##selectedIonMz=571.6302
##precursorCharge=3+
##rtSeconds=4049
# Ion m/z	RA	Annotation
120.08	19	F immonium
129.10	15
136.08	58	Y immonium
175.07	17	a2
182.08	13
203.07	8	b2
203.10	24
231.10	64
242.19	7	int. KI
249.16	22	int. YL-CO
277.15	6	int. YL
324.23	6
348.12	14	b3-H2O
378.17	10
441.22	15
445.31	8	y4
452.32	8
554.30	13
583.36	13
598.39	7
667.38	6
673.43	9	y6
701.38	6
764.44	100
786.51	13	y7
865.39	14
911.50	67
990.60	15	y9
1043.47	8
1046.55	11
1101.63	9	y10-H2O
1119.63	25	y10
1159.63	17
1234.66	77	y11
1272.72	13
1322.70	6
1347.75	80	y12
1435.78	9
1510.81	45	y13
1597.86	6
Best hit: DSYLDEGFLLDKKIG
Confidence: 99%
Error: +1.1 ppm | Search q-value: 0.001 | Protein match: T-complex protein 1 subunit beta (CCT2, P78371) | Taxon: Homo sapiens | Precursor neutral mass: 1711.869 Da | Order not shown by the fragments: D1-S2, G7-F8, L10-D11, K12-G15
Likely also present: TEFPIIKMY, charge 2, m/z 571.30; its peaks: 182.08 y1, 231.10 b2, 378.17 b3, 441.22 y3, 554.30 y4, 667.38 y5, 701.38 b6, 764.44 y6, 911.50 y7

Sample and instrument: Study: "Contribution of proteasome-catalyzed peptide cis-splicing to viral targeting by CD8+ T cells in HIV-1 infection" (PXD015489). Sampled organism(s): Homo sapiens. The sample: strain: C8166; material: T cell line cells; treatment: uninfected; extract: HLA class I-bound peptides (W6/32 immunoprecipitation). The workflow contained no protease digestion step. The peptides were measured on Orbitrap Fusion Lumos.